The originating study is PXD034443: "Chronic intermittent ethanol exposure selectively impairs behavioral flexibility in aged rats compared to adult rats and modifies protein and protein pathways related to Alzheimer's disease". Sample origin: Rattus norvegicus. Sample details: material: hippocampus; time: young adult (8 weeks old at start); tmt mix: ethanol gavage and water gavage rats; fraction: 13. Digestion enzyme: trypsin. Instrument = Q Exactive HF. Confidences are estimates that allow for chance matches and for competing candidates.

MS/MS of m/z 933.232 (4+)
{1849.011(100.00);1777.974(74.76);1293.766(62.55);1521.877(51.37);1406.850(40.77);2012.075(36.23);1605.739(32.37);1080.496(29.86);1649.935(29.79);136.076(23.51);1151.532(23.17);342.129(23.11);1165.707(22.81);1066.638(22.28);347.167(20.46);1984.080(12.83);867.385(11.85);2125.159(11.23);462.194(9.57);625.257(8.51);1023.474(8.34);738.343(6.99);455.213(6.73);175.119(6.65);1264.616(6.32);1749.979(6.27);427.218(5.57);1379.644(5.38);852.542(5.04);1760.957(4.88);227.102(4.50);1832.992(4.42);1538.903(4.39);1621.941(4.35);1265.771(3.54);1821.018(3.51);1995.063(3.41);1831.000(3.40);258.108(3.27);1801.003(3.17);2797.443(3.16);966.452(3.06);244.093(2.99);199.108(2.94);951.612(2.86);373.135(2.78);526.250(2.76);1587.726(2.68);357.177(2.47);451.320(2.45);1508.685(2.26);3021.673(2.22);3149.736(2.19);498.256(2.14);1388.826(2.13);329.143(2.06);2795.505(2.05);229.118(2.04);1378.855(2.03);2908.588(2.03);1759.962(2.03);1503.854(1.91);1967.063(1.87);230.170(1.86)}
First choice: [TMTpro]-K[TMTpro]DVDVQIDQEAYLPEDIAGGVEIYNGDR (prob. 90%)
Modified residues: a TMTpro tag on the N-terminus and a TMTpro tag on K1; Elemental formula: C151[13C]14H259N37[15N]4O56; Theoretical neutral mass: 3728.9030 Da; Matched intensity: 44%; Bond coverage: 10 of 27; From protein: ATPase H+ transporting V1 subunit E1 (Atp6v1e1, A0A8I6GFS9); Protein positions: 169-196; Protein's organism: Rattus norvegicus
Assigned peaks:
136.076 → immonium Y
175.119 → y1+
329.143 → internal QEA
342.129 → internal PED
347.167 → y3+
357.177 → internal QID
373.135 → internal DQE
455.213 → internal LPED
526.250 → internal PEDIA
852.542 → b2+
951.612 → b3+
1066.638 → b4+
1165.707 → b5+
1265.771 → a6+
1293.766 → b6+
1378.855 → a7+
1406.850 → b7+
1503.854 → b8-H2O+
1521.877 → b8+
1587.726 → y15-NH3+
1621.941 → a9+
1649.935 → b9+
1760.957 → b10-H2O+
1832.992 → b11-NH3+
1995.063 → b12-H2O+